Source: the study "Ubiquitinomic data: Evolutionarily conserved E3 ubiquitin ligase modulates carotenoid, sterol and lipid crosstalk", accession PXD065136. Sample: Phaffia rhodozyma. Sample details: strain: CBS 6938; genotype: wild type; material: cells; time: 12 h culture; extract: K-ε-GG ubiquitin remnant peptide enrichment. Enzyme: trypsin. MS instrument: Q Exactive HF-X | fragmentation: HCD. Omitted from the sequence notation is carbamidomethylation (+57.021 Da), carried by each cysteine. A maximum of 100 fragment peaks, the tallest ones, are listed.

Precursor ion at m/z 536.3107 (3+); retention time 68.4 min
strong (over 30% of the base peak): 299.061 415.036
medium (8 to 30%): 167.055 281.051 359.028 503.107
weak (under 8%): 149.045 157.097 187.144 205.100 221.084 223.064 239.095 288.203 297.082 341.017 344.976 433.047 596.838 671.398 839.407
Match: TILSPHSAVVDGGIIK
Assignment confidence: 0.60
Precursor neutral mass: 1605.910 Da
Fragment assignments: 187.144 [y3^2] | 596.838 [y12^2]